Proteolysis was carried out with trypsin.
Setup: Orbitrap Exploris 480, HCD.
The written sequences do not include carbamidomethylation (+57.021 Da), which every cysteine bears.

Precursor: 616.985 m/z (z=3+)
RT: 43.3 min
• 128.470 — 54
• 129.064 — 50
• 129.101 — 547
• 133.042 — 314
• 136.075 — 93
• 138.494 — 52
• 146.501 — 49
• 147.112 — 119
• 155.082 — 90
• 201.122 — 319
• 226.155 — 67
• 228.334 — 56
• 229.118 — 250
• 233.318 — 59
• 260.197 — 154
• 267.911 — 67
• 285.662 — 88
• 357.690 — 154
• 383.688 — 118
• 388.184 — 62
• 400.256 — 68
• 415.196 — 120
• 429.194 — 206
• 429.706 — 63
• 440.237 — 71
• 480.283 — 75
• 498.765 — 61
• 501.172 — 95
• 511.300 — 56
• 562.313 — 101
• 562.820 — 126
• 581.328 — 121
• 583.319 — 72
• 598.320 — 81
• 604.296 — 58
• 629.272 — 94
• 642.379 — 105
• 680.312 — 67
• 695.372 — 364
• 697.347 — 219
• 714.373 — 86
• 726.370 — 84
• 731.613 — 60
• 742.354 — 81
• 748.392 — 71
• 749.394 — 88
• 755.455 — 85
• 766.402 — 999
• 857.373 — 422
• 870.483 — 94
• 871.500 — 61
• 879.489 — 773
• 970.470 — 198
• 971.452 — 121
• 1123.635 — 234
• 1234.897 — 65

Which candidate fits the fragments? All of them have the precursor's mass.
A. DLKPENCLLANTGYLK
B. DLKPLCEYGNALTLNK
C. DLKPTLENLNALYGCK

(A)
Matched b and y ions per candidate: 13 for A, 2 for B and 2 for C.

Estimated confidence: 90%
Fragment matches:
y1: 147.112
y2: 260.197
y4: 480.283
y5: 581.328
y6: 695.372
y7: 766.402
y8: 879.489
b2: 229.118
b5: 583.319
b6: 697.347
b7: 857.373
b7^2+: 429.194
b8: 970.470
y1-H2O: 129.101
y7-H2O: 748.392
y7-NH3: 749.394
b6-NH3: 680.312
a2: 201.122
int(KP): 226.155
int(PENC): 501.172
imm C(cam): 133.042
imm Y: 136.075